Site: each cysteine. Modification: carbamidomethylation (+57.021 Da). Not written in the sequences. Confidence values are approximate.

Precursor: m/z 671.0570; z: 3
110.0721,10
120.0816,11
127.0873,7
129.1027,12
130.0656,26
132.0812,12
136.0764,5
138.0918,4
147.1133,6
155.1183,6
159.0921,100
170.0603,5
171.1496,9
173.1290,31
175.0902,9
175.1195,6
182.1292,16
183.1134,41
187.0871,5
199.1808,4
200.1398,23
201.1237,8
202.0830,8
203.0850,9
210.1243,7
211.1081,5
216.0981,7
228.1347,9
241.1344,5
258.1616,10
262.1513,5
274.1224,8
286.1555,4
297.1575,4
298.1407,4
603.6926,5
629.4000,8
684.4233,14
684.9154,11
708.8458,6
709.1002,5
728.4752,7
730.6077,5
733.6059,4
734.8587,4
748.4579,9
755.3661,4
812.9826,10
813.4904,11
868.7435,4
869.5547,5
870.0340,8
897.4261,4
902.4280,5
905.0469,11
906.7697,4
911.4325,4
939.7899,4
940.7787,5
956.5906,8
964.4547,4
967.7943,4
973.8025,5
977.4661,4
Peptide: AMALEKPQRPFLAILGGAK [0.90]
Mods: none
Explained intensity: 24%
Bonds covered: 8 of 18
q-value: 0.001
Measured neutral mass: 2010.149 Da
Fragment ions: y2-18 200.1398, y13(2+) 684.4233, y1-18 129.1027, immonium F 120.0816, y15(2+) 13C 813.4904, y17(2+) 905.0469, y15(2+) 812.9826, b2 203.0850, a2 175.0902, y14(2+) 748.4579, y7 629.4000, y2-17 201.1237, b3 274.1224, y1 147.1133, y3(2+) 138.0918

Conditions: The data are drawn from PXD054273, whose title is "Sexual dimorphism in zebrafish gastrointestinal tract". The sample derives from Danio rerio. Experimental condition: material: gastrointestinal tract. Digest: trypsin. Fragment spectra were generated by HCD and measured on Q Exactive HF.